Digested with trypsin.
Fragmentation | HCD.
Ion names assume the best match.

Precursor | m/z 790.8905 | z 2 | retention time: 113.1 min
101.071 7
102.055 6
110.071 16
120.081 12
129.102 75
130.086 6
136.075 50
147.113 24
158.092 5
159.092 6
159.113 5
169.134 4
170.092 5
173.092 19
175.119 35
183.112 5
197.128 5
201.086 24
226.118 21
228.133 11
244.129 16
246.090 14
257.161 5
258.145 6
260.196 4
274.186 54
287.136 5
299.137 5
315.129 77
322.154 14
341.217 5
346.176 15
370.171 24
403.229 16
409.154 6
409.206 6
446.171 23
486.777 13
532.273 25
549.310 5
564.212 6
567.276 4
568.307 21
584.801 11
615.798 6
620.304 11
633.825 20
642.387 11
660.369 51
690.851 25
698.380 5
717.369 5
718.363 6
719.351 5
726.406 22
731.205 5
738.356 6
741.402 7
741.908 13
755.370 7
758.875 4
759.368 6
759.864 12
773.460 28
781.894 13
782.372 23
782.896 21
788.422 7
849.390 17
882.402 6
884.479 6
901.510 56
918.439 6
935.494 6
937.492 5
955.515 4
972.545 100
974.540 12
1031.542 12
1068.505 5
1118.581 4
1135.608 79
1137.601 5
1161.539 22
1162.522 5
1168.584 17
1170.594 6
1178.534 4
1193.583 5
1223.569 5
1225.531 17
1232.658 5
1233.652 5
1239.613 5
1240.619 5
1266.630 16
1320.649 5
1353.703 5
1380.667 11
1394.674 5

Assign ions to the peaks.
101.071 immonium Q, 102.055 immonium E, 136.075 immonium Y, 158.092 y1-NH3, 173.092 a2, 175.119 y1, 201.086 b2, 246.090 internal NM, 257.161 y2-NH3, 258.145 internal KE, 274.186 y2, 287.136 a3, 315.129 b3, 403.229 y3, 409.154 internal NMY, 446.171 b4, 486.777 y8^2, 532.273 y4, 568.307 y9^2, 633.825 y10^2, 660.369 y5, 690.851 y11^2, 755.370 y12^2, 773.460 y6, 781.894 prec-H2O^2, 782.372 prec-NH3^2, 884.479 y7-NH3, 901.510 y7, 955.515 y8-NH3, 972.545 y8, 1118.581 y9-NH3, 1135.608 y9, 1161.539 b10-NH3, 1178.534 b10, 1266.630 y10

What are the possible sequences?
AENMYAQIKEEVR
Estimated confidence: 0.99

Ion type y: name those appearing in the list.
y1, y2, y3, y4, y5, y6, y7, y8, y9, y10, y11 and y12.

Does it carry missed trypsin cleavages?
Total missed: 1 (after K9).

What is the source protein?
Microtubule-actin cross-linking factor 1, isoforms 6/7 (MACF1, O94854), residues 1992 to 2004.

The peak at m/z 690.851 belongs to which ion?
m/z 690.851 is y11^2: the last 11 residues (NMYAQIKEEVR), charge 2+.